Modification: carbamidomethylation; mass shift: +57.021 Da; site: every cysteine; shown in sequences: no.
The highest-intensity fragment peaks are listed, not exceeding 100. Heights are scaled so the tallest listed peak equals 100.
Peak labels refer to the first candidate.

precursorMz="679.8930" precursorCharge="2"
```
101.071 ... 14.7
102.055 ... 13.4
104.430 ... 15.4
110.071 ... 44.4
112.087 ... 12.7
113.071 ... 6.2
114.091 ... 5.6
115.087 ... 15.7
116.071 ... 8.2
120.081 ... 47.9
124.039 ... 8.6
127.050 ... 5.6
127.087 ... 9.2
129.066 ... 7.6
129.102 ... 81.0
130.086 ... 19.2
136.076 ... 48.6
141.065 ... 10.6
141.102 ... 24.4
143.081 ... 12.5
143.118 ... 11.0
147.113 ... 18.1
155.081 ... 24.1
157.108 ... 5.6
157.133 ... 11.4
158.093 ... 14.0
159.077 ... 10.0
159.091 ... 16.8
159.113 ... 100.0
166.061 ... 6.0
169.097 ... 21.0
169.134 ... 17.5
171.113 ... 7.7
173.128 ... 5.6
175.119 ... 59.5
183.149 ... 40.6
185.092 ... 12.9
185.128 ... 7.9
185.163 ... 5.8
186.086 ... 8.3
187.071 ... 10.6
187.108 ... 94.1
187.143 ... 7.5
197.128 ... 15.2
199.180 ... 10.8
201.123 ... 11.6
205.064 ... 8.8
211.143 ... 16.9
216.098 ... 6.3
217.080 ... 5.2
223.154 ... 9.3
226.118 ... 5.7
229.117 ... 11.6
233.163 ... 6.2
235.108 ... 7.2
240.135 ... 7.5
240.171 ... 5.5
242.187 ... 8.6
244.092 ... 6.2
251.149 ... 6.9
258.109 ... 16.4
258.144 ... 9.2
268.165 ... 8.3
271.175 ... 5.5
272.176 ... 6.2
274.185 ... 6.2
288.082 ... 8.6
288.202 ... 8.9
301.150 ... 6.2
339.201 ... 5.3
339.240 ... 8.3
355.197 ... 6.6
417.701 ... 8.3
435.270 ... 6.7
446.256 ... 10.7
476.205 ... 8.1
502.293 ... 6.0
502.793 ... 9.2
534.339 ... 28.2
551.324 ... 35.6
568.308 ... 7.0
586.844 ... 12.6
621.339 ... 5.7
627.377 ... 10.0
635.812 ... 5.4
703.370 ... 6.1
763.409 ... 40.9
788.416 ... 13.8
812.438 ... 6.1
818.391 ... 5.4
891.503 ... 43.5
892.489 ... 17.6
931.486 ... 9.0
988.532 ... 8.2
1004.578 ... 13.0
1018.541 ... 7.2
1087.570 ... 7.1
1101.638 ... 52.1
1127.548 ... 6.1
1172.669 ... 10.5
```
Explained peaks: y1 +R at 175.12, y2 +L at 288.20, y3 +F at 435.27, y4 +V at 534.34, y6 +ND at 763.41, y7 +K at 891.50, y7 2+ at 446.26, y8 +L at 1004.58, y8 2+ at 502.79, y9 +P at 1101.64, y9 2+ at 551.32, y10 +A at 1172.67, y10 2+ at 586.84, b2 +SV at 187.11, b3 +A at 258.14, b4 +P at 355.20, y1-H2O at 157.11, y1-NH3 at 158.09, y2-NH3 at 271.18, y11-H2O 2+ at 627.38, b2-H2O at 169.10, b3-H2O at 240.14, a2 at 159.11, int VA-CO at 143.12, int VA at 171.11, int PL-CO at 183.15, int PL at 211.14, int LK at 242.19, int VAP at 268.17, int PLK at 339.24, int PLKND at 568.31, R-NH3 immonium at 112.09, F immonium at 120.08
Rank 1: SVAPLKNDVFLR
Chance of being right: 0.99
Modifications: none
Chemical formula: C62H103N17O17
Monoisotopic mass: 1357.7718 Da
Mass error: -0.2 ppm
Share of listed intensity explained: 49%
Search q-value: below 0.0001
Protein: Uroporphyrinogen decarboxylase (hemE, Q7WEN2)
Position in protein: 2-13
Organism: Bordetella bronchiseptica
Order not fixed by the main ion series: S1-V2, N7-D8

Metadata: The biological source of the sample is Bordetella bronchiseptica. Recorded for this sample: material: cells; medium: Stainer-Scholte medium. The peptides result from digestion with trypsin. Acquisition was done on Q Exactive.